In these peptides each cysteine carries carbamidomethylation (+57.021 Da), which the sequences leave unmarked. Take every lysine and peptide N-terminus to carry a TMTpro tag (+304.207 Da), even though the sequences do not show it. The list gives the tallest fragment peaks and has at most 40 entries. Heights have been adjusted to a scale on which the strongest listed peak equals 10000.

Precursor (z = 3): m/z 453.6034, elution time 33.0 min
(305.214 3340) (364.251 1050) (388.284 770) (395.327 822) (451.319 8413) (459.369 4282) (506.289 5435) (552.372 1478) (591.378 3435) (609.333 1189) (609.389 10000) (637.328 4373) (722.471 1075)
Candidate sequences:
* GGSMLGTK (confidence 0.99)
Chemical formula: C46[13C]14H105N11[15N]4O17S
Monoisotopic mass: 1357.7885 Da
Explained intensity: 85%
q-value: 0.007
Neutral mass: 1357.788 Da
Residues the ladder does not order: G1-S3
Annotated peaks:
y3: 609.39
y1: 451.32
b3: 506.29
b4: 637.33
y3-H2O: 591.38
cleaved tag: 305.21
y2: 552.37
a4: 609.33
y4: 722.47

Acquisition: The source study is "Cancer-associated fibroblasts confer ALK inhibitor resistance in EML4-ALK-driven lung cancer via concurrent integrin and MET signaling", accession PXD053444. Sample from Homo sapiens. The sample: run type: fraction series; extract: whole proteome (no phospho-enrichment); tmt channels: vehicle (DMSO) or ALK inhibitor (AL1), monoculture or coculture with fibroblasts, 4 replicates each; fraction: 21. The protease here was trypsin. The experiment used Q Exactive as its mass spectrometer.